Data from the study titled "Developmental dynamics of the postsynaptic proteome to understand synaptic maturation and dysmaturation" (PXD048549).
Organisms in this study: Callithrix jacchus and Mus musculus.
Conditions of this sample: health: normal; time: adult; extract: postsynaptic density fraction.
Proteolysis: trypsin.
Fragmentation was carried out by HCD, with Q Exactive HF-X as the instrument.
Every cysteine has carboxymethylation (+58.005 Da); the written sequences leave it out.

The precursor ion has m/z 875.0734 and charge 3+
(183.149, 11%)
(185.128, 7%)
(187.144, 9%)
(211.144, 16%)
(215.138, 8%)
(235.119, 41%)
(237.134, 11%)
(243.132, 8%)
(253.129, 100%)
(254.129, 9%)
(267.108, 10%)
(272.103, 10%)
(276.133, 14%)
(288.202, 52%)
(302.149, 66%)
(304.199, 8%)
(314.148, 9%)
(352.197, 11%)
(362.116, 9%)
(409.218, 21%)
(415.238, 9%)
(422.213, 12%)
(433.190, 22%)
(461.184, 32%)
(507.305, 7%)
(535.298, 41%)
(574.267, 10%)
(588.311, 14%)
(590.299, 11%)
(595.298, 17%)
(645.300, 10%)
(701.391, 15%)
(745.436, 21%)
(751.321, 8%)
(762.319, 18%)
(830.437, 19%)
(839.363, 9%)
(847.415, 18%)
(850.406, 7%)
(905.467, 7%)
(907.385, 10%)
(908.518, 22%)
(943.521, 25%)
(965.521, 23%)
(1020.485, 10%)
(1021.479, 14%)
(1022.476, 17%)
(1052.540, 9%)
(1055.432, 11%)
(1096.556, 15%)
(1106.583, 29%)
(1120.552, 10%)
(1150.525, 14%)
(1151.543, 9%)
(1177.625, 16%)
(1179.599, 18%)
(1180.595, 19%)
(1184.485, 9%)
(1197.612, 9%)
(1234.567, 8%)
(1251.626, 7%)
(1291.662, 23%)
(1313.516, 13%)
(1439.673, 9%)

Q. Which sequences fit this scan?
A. VHGQLPLYGMTIEESEDEWGVPH, 0.99

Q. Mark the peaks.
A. y2-H2O 235.119 | b2 237.134 | y2 253.129 | y3 352.197 | y4 409.218 | b4 422.213 | a5 507.305 | b5 535.298 | b11-H2O++ 590.299 | y5 595.298 | b7 745.436 | y7 839.363 | b9 965.521 | y9 1055.432 | b10 1096.556 | b11-H2O 1179.599 | b11-H2O iso1 1180.595 | y10 1184.485 | b11 1197.612 | b22++ 1234.567 | y11 1313.516